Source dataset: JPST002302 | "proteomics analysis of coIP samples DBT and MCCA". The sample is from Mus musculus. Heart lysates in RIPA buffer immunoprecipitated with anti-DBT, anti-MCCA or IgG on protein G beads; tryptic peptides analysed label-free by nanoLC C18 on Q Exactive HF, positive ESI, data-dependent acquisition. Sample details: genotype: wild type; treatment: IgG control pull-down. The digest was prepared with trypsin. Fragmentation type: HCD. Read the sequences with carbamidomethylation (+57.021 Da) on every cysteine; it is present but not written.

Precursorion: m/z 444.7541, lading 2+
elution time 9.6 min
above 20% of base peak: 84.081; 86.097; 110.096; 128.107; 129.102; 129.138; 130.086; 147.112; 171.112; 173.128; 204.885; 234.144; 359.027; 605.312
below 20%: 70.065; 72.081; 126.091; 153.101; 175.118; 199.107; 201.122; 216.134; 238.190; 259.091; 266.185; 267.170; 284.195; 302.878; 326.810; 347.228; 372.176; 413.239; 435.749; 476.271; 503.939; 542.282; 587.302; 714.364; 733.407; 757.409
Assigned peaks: 84.081 imm. K-NH3; 86.097 imm. L/I; 128.107 a1; 129.102 y1-H2O; 130.086 y1-NH3; 147.112 y1; 173.128 int(IS-CO); 201.122 int(IS); 216.134 y2-H2O; 234.144 y2; 259.091 int(EE); 266.185 b2-H2O; 267.170 b2-NH3; 284.195 b2; 347.228 y3; 372.176 int(EEI); 413.239 b3; 435.749 precursor-H2O++; 476.271 y4; 542.282 b4; 587.302 y5-H2O; 605.312 y5; 733.407 y6
Sequence: [Acetyl]-LKEEISK
Conf.: 90%
Mods: acetylation on the N-terminus | Mass error: -3.1 ppm | Cleavages seen: 6 of 6 | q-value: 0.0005 | Source protein: Stress-70 protein, mitochondrial (Hspa9, P38647) | Species: Mus musculus